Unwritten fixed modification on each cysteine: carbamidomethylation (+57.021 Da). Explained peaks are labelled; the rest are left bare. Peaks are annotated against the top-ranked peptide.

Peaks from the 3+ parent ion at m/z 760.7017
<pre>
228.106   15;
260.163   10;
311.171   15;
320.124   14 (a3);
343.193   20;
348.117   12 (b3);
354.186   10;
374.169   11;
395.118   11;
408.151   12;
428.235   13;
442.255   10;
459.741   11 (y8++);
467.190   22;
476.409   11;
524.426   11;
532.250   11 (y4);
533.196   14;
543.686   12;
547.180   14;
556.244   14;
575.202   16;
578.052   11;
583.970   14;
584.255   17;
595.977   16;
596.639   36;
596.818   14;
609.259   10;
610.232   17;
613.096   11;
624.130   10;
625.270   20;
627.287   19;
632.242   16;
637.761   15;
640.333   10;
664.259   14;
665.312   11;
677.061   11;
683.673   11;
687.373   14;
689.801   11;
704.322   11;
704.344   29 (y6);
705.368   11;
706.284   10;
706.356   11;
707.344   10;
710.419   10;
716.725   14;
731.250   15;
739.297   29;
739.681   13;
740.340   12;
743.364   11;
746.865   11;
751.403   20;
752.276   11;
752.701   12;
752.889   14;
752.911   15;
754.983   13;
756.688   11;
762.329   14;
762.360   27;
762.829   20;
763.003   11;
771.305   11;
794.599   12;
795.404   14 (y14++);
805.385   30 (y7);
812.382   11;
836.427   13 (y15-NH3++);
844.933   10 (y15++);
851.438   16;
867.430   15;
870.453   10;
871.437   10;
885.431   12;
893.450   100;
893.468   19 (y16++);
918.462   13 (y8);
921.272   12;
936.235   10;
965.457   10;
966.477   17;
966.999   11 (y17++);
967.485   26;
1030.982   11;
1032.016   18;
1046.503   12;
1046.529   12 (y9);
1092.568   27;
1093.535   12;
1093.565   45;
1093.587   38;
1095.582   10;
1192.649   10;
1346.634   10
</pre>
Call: SMEFPVNINTTQITTAYGHR, probability 90%
Modified residues: none | Molecular formula: C99H154N28O32S | Precursor mass error: -7.5 ppm | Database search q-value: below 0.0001

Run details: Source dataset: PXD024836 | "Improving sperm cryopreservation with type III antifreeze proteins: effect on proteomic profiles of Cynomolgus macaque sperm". Experimental condition: organism: Macaca fascicularis; material: sperm. Proteolysis: trypsin. Run on timsTOF Pro.